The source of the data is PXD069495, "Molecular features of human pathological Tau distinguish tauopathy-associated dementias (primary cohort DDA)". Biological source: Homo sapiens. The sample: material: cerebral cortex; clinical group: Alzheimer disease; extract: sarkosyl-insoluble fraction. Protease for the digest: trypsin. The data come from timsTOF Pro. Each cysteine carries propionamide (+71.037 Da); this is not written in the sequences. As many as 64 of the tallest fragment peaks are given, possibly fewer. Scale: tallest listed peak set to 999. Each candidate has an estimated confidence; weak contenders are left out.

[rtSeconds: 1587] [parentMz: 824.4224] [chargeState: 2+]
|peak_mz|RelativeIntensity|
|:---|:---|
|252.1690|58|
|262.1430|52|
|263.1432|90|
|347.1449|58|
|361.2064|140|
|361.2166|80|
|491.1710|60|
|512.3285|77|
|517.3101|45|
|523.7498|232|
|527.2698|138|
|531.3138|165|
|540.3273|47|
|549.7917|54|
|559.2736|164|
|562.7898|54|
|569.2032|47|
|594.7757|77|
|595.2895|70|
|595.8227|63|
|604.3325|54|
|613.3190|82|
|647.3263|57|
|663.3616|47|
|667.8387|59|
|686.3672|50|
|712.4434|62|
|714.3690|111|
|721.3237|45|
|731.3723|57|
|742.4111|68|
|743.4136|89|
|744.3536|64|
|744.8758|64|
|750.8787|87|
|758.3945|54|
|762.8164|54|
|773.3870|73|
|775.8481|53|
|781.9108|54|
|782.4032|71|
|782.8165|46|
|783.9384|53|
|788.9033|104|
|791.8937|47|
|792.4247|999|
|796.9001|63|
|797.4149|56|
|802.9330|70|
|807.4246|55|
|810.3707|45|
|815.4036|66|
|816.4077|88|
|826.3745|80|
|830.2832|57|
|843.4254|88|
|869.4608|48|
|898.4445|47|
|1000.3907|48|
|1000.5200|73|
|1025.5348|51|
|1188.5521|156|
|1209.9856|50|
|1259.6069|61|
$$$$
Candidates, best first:
1) RAAQLCGAGM[Oxidation]AAVVDK [fairly confident]
Explained intensity: 43% | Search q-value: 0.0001 | Source protein: Hexokinase-1 (HK1, P19367) | Location: 829-844 | Taxon: Homo sapiens | Order not shown by the fragments: R1-L5, G7-M10, D15-K16
Assigned peaks: 262.14 (y2), 361.21 (y3), 512.33 (a5), 523.75 (b10(2+)), 531.31 (y5), 540.33 (b5), 559.27 (b11(2+)), 594.78 (b12(2+)), 714.37 (b6), 731.37 (y7-18), 742.41 (y8-64), 792.42 (prec-64(2+)), 815.40 (prec-18(2+)), 1188.55 (b12)